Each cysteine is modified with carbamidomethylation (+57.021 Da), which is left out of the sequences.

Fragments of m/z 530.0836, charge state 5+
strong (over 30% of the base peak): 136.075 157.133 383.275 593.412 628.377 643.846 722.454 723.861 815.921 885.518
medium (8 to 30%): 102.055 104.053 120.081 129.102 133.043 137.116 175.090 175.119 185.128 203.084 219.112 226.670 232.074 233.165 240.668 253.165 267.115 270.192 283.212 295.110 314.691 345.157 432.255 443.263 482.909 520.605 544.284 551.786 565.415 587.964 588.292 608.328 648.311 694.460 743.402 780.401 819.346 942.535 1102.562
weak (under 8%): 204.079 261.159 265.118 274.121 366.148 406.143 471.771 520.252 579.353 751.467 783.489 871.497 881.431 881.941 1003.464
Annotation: 175.119 -> y1 +R, 432.255 -> y3 +KE, 628.377 -> y5 +PV, 314.691 -> y5(2+), 743.402 -> y6 +D, 871.497 -> y7 +K, 942.535 -> y8 +A, 471.771 -> y8(2+), 1102.562 -> y9 +C, 551.786 -> y9(2+), 608.328 -> y10(2+) +L, 643.846 -> y11(2+) +A, 723.861 -> y12(2+) +C, 482.909 -> y12(3+), 780.401 -> y13(2+) +I, 520.605 -> y13(3+), 815.921 -> y14(2+) +A, 544.284 -> y14(3+), 587.964 -> y15(3+) +M, 270.192 -> b2 +LR, 383.275 -> b3 +L, 240.668 -> b4(2+) +P, 593.412 -> b5 +L, 722.454 -> b6 +E, 885.518 -> b7 +Y, 443.263 -> b7(2+), 253.165 -> b2-NH3, 565.415 -> a5, 694.460 -> a6, 157.133 -> internal-AI-CO, 175.090 -> internal-MA-CO, 185.128 -> internal-AI, 203.084 -> internal-MA, 204.079 -> internal-CA-CO, 232.074 -> internal-CA, 267.115 -> internal-YM-CO, 274.121 -> internal-IC, 295.110 -> internal-YM, 345.157 -> internal-AIC, 366.148 -> internal-YMA, 102.055 -> E immonium, 104.053 -> M immonium, 133.043 -> C(cam) immonium, 136.075 -> Y immonium
Assignment: LRLPLEYMAICALCAKDPVKER
Reliability: 99%
Monoisotopic mass: 2645.3856 Da; Explained intensity: 84%; Source protein: Sister chromatid cohesion protein PDS5 homolog B (PDS5B, Q9NTI5); Protein positions: 933-954; Taxon: Homo sapiens; Neutral mass: 2645.382 Da; Residues whose order the peaks leave open: L1-R2, P18-V19, K20-E21

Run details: In terms of species, the sample is from Homo sapiens. Sample conditions: extract: whole proteome; method: triplex SILAC (light/medium/heavy), basic reversed-phase fractionation, Q Exactive; silac mix: light lenalidomide 1 uM, medium lenalidomide 10 uM, heavy DMSO; fraction: 10. The protein sample was treated with trypsin for digestion. Note that fragmentation was by HCD.